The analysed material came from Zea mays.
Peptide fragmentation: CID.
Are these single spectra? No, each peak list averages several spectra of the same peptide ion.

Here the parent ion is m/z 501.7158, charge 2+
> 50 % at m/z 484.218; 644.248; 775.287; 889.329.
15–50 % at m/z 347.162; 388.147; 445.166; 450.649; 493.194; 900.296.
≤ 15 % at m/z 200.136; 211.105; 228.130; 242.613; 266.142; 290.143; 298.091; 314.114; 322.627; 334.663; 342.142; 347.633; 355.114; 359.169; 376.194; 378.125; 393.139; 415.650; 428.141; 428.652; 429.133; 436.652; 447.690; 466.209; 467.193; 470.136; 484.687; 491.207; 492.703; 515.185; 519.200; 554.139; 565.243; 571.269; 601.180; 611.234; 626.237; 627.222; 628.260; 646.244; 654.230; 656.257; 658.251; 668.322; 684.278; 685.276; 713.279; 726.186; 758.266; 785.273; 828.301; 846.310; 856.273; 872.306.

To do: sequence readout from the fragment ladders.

Taking the precursor at m/z 501.7158 with its charge of 2+, we get a neutral mass of 1001.417 Da.

y ladder (C-terminus first), start = water + proton (19.018):
y2 290.143: +271.125 = perhaps D + R (order unknown)
y3 347.162: +57.019 = G
y4 484.218: +137.056 = H
y? 644.248: +160.030 = perhaps C + G (order unknown)
y? 775.287: +131.039 = M
y? 889.329: +114.042 = N
End of the y ladder to MH+: 113.10 = L/I

We read the b series from the N-terminus, starting from a proton (1.007):
b2 228.130: +227.123 = perhaps A + R, or L/I + N, or Q + V (order unknown)
b3 359.169: +131.039 = M
b? 519.200: +160.031 = perhaps C + G (order unknown)
b? 656.257: +137.057 = H
b? 713.279: +57.022 = G
b? 828.301: +115.022 = D
The whole peptide (MH+ - H2O) lies 156.11 above the last b ion, matching R

So far the sequence reads LNM<160.031>HGDR, with masses in place of the unread parts. Mass does not tell L from I, so L stands for either.

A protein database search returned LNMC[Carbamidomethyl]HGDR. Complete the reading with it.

The gap of 160.031 is C[Carbamidomethyl], calculated 160.031.
Calculated mass 1001.417 Da; observed 1001.417 Da.

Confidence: confident
Peak assignments: 644.248 y_5; 775.287 y_6; 484.218 y_4; 889.329 y_7; 445.166 y_7^2; 347.162 y_3; 493.194 precursor-NH3^2; 388.147 y_6^2; 228.130 b_2; 872.306 y_7-NH3; 436.652 y_7-NH3^2; 828.301 b_7; 627.222 y_5-NH3; 758.266 y_6-NH3; 628.260 a_5; 429.133 int MC[Carbamidomethyl]H; 467.193 y_4-NH3; 355.114 int C[Carbamidomethyl]HG; 359.169 b_3; 290.143 y_2; 685.276 a_6; 211.105 b_2-NH3; 492.703 precursor-H2O^2; 322.627 y_5^2; 342.142 b_3-NH3; 626.237 y_5-H2O; 656.257 b_5; 470.136 int C[Carbamidomethyl]HGD; 242.613 y_4^2; 491.207 a_4; 519.200 b_4; 298.091 int C[Carbamidomethyl]H; 200.136 a_2; 713.279 b_6; 466.209 y_4-H2O; 314.114 y_5-NH3^2